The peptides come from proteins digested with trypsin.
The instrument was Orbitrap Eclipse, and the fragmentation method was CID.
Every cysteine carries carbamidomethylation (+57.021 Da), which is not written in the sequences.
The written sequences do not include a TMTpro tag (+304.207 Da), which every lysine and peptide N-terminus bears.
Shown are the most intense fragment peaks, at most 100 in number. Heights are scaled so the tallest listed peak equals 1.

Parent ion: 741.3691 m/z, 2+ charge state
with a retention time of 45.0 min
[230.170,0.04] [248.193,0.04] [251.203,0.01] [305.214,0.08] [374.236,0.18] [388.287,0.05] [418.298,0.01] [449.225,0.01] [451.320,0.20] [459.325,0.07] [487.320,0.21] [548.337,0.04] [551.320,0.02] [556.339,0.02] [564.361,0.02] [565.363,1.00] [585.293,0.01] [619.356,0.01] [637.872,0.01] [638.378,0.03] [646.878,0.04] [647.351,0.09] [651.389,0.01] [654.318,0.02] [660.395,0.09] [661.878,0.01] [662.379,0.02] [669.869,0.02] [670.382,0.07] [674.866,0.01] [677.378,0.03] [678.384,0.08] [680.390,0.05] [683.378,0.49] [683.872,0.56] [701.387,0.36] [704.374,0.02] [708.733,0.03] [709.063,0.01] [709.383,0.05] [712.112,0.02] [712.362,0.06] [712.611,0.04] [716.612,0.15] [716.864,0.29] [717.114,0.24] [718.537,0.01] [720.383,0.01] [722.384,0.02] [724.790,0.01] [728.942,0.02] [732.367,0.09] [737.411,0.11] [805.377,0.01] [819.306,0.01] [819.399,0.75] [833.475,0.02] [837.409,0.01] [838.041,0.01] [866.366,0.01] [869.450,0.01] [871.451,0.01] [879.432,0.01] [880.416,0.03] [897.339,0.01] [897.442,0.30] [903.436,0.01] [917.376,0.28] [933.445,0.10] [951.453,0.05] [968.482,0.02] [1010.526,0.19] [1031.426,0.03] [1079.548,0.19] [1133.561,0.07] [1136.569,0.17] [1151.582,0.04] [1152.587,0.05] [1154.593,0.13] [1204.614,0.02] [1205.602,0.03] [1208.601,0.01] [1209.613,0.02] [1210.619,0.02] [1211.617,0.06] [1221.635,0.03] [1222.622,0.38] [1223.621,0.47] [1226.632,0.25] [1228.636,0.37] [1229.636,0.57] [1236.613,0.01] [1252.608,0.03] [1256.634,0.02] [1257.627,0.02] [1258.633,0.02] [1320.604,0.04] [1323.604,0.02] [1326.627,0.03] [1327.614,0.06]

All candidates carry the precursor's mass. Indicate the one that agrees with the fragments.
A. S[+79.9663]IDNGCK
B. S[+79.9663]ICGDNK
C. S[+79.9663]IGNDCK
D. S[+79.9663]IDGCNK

Candidate B. Matched b and y ions stand at 6 for A, 10 for B, 6 for C and 8 for D.

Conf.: near certain, 99%
Peak assignments: 305.21 = whole tag, 449.23 = y5++, 451.32 = y1+, 487.32 = b2-H3PO4+, 548.34 = y2-NH3+, 565.36 = y2+, 585.29 = b2+, 647.35 = b3-H3PO4+, 662.38 = y3-H2O+, 680.39 = y3+, 704.37 = b4-H3PO4+, 720.38 = y4-NH3+, 732.37 = precursor-H2O++, 737.41 = y4+, 819.40 = b5-H3PO4+, 879.43 = y5-H2O+, 880.42 = y5-NH3+, 897.44 = y5+, 917.38 = b5+, 933.45 = b6-H3PO4+, 1010.53 = y6+, 1031.43 = b6+